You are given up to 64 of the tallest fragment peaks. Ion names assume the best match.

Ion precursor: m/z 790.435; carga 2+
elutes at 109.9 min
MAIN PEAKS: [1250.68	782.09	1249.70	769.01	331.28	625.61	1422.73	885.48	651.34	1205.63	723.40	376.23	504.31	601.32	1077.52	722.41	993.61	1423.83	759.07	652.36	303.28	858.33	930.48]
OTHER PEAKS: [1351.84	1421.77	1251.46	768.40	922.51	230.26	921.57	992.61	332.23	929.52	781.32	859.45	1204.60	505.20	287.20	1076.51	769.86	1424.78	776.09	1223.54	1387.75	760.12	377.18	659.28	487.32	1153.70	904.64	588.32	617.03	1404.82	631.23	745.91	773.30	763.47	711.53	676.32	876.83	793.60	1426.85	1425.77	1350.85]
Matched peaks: y1+ 376.23, y2+ 504.31, y3+ 651.34, y4+ 722.41, y5+ 793.60, y6+ 921.57, y7+ 992.61, y9+ 1249.70, y9++ 625.61, b1+ 331.28, b3+ 588.32, b4+ 659.28, b6+ 858.33, b7+ 929.52, b8+ 1076.51, b9+ 1204.60, y2-NH3+ 487.32, a1+ 303.28, a4+ 631.23, prec-H2O++ 781.32, y1+ isotope 377.18
Suggested sequence: [TMT6plex]-TPC[Carbamidomethyl]AQAAFQK[TMT6plex], confident, 99%
Modified residues: a TMT 6/10/11-plex tag on the N-terminus, carbamidomethylation on C3 and a TMT 6/10/11-plex tag on K10
Calculated mass: 1578.8594 Da
Explained intensity: 34%
Cleavages seen: 8 of 9
Precursor neutral mass: 1578.855 Da

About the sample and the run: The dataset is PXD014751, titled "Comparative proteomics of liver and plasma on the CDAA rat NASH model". Organism: Rattus norvegicus. Experimental condition: strain: Han Wistar (RjHan:WI); time: 12 weeks on diet; diet: CDAA and CSAA animals mixed in one TMT plex. The proteins had been digested by trypsin. Note that the data were acquired on Orbitrap Fusion Lumos with CID fragmentation. Fragment masses are of low resolution, good to about 0.5 m/z.